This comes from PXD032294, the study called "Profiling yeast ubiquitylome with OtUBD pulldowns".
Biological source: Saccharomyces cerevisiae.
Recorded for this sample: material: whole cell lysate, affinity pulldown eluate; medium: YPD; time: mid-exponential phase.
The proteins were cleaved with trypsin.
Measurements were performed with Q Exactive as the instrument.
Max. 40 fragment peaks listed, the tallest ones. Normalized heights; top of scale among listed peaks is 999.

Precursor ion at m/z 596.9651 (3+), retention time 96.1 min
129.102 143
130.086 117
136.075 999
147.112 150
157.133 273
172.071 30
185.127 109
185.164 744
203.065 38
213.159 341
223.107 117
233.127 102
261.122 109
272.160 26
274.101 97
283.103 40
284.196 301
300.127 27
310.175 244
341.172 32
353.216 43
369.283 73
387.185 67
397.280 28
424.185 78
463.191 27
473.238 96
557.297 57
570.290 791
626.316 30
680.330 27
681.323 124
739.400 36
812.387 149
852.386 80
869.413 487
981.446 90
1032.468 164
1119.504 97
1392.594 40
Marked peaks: 147.112 -> y1; 310.175 -> y2; 473.238 -> y3; 570.290 -> y4; 812.387 -> y6; 869.413 -> y7; 1032.468 -> y8; 1119.504 -> y9; 1392.594 -> y12; 213.159 -> b2; 284.196 -> b3; 397.280 -> b4; 129.102 -> y1-H2O; 130.086 -> y1-NH3; 681.323 -> y5-NH3; 852.386 -> y7-NH3; 739.400 -> b8-H2O; 185.164 -> a2; 369.283 -> a4; 157.133 -> internal AI-CO; 172.071 -> internal GN; 185.127 -> internal AI; 203.065 -> internal SD; 233.127 -> internal PY-CO; 261.122 -> internal PY; 272.160 -> internal AIS; 274.101 -> internal SDA; 300.127 -> internal GNQ; 387.185 -> internal AISD; 424.185 -> internal PYY; 463.191 -> internal YGNQ; 136.075 -> immonium Y
Matches:
1. LVAISDASYGNQPYYK - toss-up
2. IVAISDASYGNQPYYK - toss-up
Neutral mass: 1787.873 Da